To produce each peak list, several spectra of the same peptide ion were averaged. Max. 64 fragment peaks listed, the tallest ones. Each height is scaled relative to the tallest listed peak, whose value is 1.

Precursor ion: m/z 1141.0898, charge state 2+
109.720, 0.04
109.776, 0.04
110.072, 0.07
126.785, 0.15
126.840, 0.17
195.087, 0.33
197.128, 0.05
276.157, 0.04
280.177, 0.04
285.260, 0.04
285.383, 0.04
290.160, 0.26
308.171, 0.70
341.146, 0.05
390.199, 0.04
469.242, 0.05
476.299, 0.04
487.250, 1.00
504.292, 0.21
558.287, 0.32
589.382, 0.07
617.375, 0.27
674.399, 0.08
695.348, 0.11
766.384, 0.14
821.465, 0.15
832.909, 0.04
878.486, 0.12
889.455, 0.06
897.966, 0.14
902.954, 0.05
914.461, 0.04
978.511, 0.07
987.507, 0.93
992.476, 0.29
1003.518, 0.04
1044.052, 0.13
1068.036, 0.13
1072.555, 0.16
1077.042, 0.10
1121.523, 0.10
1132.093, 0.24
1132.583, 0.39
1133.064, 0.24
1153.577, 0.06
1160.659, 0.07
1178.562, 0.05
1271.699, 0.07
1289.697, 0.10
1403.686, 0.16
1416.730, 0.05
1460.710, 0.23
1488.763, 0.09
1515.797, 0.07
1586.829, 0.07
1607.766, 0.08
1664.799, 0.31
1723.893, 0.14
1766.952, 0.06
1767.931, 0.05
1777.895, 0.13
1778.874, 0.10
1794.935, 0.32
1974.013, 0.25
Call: HGIPVIGFGPGKEPEAHAPNEK (0.99)
Monoisotopic mass: 2280.1651 Da
Backbone bonds with an ion: 17 of 21
Stretches of unproven order: P4-V5, P10-K12, P14-E15
Fragment assignments:
276.157	y2 +EK
390.199	y3 +N
487.250	y4 +P
558.287	y5 +A
695.348	y6 +H
766.384	y7 +A
992.476	y9 +PE
1121.523	y10 +E
1403.686	y13 +PGK
1460.710	y14 +G
1607.766	y15 +F
1664.799	y16 +G
832.909	y16 2+
1777.895	y17 +I
889.455	y17 2+
1974.013	y19 +PV
987.507	y19 2+
1044.052	y20 2+ +I
1072.555	y21 2+ +G
195.087	b2 +HG
308.171	b3 +I
504.292	b5 +PV
617.375	b6 +I
674.399	b7 +G
821.465	b8 +F
878.486	b9 +G
1160.659	b12 +PGK
1289.697	b13 +E
1515.797	b15 +PE
1586.829	b16 +A
1723.893	b17 +H
1794.935	b18 +A
897.966	b18 2+
1003.518	b20 2+ +PN
1068.036	b21 2+ +E
469.242	y4-H2O
978.511	y19-H2O 2+
290.160	b3-H2O
1271.699	b13-H2O
280.177	a3
476.299	a5
589.382	a6
1766.952	a18
1132.093	precursor-H2O 2+
1132.583	precursor-NH3 2+
197.128	int(PV)
341.146	int(PNE)
110.072	imm(H)
1767.931	a18 iso1
1778.874	y17 iso1

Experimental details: The sample material stems from Escherichia coli. Fragmentation type: HCD.